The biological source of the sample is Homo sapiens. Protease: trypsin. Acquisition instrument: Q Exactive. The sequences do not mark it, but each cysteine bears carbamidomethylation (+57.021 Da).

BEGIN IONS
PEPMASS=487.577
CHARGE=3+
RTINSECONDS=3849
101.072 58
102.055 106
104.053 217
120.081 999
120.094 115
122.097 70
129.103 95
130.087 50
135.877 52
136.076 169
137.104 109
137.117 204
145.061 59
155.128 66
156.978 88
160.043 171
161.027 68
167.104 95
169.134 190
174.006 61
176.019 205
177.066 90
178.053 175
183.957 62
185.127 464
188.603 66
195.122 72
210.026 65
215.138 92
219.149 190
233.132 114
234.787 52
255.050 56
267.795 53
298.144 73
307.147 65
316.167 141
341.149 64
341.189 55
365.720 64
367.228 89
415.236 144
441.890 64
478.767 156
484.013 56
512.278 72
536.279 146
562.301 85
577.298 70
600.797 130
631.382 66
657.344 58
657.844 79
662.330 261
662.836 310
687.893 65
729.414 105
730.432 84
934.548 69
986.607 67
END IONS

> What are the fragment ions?
y1+ 185.127, y2+ 316.167, y3+ 415.236, y4+ 562.301, y7++ 478.767, y8++ 536.279, y9++ 600.797, y10++ 657.344, a2+ 233.132, imm(E) 102.055, imm(M) 104.053, imm(F) 120.081, y10++ 13C 657.844

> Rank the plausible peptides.
M(ox)LEDR(+10)DLFVMR(+10)
How sure: 99%

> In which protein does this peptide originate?
Eukaryotic translation initiation factor 3 subunit A (EIF3A, Q14152), residues 753 to 763.